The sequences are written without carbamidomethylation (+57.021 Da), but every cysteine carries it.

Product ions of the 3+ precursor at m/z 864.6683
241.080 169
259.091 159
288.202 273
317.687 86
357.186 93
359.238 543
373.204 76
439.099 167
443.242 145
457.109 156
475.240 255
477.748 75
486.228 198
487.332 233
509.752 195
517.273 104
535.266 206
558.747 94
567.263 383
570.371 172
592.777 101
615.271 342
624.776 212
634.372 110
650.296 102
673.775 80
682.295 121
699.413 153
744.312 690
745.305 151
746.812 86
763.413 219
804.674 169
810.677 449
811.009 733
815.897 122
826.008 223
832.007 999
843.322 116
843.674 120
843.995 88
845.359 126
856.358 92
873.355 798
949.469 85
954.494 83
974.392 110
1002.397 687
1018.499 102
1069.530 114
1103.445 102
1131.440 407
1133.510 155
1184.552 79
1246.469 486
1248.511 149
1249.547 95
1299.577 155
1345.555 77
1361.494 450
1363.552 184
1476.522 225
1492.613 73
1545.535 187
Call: RAEEEEEEEDDDS(+79.97)GEEM(+15.99)KALR (99%)
Modified residues: phosphorylation on S13 and oxidation on M17 | Error: -0.9 ppm | Explained intensity: 68% | Precursor neutral mass: 2590.983 Da | Residues the ladder does not order: R1-E3, G14-E15, L20-R21
Ion assignments: 832.007 = p-H3PO4+++; 873.355 = b7; 744.312 = b6; 1002.397 = b8; 359.238 = y3; 1246.469 = b10; 1361.494 = b11; 1131.440 = b9; 567.263 = y10-H3PO4++; 615.271 = b5; 288.202 = y2; 475.240 = y8++; 487.332 = y4; 1476.522 = b12; 763.413 = y6; 624.776 = y11-H3PO4++; 486.228 = b4; 509.752 = y9-H3PO4++; 1545.535 = b13-H3PO4; 570.371 = y5-CH4SO; 241.080 = internal-EE-H2O; 259.091 = internal-EE; 699.413 = y6-CH4SO; 443.242 = y8-CH4SO++; 845.359 = a7; 682.295 = y12-H3PO4++; 634.372 = y5; 1018.499 = y9-H3PO4; 1103.445 = a9; 357.186 = b3; 317.687 = y5++; 746.812 = y13-H3PO4++; 949.469 = y8; 373.204 = y6-H2O++; 1492.613 = y13-H3PO4

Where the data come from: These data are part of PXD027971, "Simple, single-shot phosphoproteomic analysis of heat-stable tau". Species in the dataset: Macaca mulatta and Rattus norvegicus. Sample details: material: dorsolateral prefrontal cortex; time: 28.6 years of age; age group: aged; extract: heat-stable fraction, TiO2 phosphopeptide enrichment. Proteins were proteolysed with trypsin. The instrument was Q Exactive.